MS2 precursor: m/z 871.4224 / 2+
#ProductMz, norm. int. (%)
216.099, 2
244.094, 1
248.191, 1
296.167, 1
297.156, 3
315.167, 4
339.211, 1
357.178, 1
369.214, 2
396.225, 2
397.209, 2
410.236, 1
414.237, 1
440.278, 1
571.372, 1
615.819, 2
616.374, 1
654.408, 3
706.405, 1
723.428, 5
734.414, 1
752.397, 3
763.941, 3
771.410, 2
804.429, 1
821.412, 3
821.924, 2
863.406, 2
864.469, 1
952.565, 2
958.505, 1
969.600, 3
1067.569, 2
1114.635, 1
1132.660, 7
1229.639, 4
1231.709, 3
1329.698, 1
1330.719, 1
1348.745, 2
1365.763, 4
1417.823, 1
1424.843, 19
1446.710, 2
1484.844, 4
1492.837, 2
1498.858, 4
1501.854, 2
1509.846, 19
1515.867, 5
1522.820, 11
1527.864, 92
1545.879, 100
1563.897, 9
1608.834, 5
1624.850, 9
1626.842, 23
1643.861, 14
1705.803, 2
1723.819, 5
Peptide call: QSVVYGGK[+4.0251]S[+79.9663]T[+79.9663]IR[+6.0201]DR[+6.0201]
Conf.: more likely than not
Next best: QSVVY[+79.9663]GGK[+4.0251]ST[+79.9663]IR[+6.0201]DR[+6.0201] - less likely
Positional isomers that this scan does not fully resolve.
Protein's organism: Homo sapiens | Measured neutral mass: 1740.830 Da
Peaks accounted for for the first candidate: 315.167 b3, 654.408 y5-H3PO4, 821.412 y6-H3PO4, 297.156 b3-H2O, 752.397 y5, 216.099 b2, 397.209 b4-NH3, 1067.569 y9-H3PO4, 615.819 y10-H3PO4 2+, 396.225 b4-H2O, 414.237 b4, 1329.698 y11-H3PO4, 296.167 y2, 571.372 y4, 440.278 y3-H2O

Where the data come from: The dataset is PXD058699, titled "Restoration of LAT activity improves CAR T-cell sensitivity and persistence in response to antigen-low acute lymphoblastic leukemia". Source species: Homo sapiens. Digestion: trypsin. The data come from Q Exactive HF-X. Fragment peaks have been charge-reduced to 1+ wherever their charge could be determined.